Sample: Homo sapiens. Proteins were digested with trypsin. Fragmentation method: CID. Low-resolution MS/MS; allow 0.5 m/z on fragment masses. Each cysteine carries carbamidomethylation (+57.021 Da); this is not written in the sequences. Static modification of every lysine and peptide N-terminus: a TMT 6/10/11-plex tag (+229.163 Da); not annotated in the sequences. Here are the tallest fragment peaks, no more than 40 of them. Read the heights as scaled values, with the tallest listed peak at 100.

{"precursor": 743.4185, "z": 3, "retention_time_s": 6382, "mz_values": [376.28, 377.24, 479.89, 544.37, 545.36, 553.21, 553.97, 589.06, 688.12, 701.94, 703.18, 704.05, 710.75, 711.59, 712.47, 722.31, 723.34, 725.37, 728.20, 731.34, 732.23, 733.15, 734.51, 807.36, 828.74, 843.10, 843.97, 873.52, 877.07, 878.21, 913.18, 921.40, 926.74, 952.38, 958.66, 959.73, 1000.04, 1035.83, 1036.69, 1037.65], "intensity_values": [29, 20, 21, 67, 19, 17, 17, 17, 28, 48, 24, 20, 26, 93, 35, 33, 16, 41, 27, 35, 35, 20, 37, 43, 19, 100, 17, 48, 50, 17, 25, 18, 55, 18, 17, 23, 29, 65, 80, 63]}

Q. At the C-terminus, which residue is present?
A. Lysine (K)

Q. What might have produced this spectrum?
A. FVSEDNMAFGKPAK, 99%

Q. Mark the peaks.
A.
843.10 b_11 2+
711.59 y_9 2+
544.37 y_3
926.74 y_13 2+
877.07 y_12 2+
807.36 b_5
376.28 y_1
479.89 y_5 2+
921.40 b_6
589.06 y_7 2+
958.66 y_5
553.21 b_8-H2O 2+ or y_6 2+

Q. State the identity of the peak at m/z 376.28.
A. What appears at m/z 376.28 is y_1, namely the last residue (K), charge 1+.